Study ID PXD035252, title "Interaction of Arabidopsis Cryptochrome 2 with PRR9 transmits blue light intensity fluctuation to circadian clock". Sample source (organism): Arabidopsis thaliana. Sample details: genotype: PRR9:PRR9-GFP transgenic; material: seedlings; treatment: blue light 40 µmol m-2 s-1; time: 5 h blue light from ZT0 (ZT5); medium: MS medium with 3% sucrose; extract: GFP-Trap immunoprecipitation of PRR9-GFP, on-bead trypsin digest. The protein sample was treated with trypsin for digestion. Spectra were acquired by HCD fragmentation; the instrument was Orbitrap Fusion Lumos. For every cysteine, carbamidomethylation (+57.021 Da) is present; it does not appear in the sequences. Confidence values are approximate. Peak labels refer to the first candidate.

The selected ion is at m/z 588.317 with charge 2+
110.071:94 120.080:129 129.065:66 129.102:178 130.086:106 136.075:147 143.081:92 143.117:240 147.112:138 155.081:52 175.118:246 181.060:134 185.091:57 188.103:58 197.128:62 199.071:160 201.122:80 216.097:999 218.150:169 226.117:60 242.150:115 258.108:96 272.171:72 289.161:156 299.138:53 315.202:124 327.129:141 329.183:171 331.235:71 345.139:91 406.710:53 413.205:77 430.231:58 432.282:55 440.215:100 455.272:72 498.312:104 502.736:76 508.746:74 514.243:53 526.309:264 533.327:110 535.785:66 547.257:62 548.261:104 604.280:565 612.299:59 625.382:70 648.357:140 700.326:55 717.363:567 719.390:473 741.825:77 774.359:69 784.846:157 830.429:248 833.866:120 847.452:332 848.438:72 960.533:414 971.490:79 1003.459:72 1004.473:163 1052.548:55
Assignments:
216.10,b2
719.39,y7
960.53,y9
847.45,y8
830.43,y8-NH3
129.10,y1-H2O
329.18,b3
218.15,y2
199.07,b2-NH3
648.36,y6
147.11,y1
242.15,int. QL
533.33,y5
130.09,y1-NH3
440.22,b4-NH3
201.12,y2-NH3
331.24,y3
188.10,a2
432.28,y4
Peptide call: SQLQADTTLAK
Estimated confidence: high, 99%
Next best: none
Mods: none; Elemental formula: C49H86N14O19; Monoisotopic mass: 1174.6194 Da; Bond coverage: 9 of 10; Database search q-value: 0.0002; Observed mass: 1174.619 Da; Order not fixed by the main ion series: S1-Q2